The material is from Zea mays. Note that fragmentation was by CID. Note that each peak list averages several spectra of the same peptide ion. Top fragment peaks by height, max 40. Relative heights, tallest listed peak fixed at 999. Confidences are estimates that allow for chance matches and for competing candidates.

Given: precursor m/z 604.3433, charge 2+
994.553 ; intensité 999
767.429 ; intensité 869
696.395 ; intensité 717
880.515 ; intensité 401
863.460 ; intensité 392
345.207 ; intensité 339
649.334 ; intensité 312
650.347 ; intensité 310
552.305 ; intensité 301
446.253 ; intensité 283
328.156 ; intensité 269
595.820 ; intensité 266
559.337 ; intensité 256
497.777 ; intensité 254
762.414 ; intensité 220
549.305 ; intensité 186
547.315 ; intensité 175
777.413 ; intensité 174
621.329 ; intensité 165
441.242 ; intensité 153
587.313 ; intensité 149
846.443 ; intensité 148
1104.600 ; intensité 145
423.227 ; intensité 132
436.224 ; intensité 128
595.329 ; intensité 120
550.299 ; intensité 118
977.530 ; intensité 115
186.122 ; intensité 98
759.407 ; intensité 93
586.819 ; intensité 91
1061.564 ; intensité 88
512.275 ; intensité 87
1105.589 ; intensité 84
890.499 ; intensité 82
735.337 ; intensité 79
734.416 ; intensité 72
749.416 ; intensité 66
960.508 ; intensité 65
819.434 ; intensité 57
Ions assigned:
- 345.21: y3 +PTK
- 446.25: y4 +T
- 559.34: y5 +I
- 696.40: y6 +H
- 767.43: y7 +A
- 880.52: y8 +L
- 994.55: y9 +N
- 497.78: y9++
- 547.32: y10++ +V
- 328.16: b3 +NVN
- 441.24: b4 +L
- 512.28: b5 +A
- 649.33: b6 +H
- 762.41: b7 +I
- 863.46: b8 +T
- 960.51: b9 +P
- 1061.56: b10 +T
- 749.42: y7-H2O
- 977.53: y9-NH3
- 423.23: b4-H2O
- 846.44: b8-NH3
- 186.12: a2
- 621.33: a6
- 734.42: a7
- 595.33: precursor-H2O++
- 595.82: precursor-NH3++
- 436.22: internal NLAH
First choice: NVNLAHITPTK (confident, 99%)
Modified residues: none | Elemental formula: C53H90N16O16 | Calculated mass: 1206.6721 Da | Explained intensity: 79% | Backbone bonds with an ion: 10 of 10 | Order taken from the database: none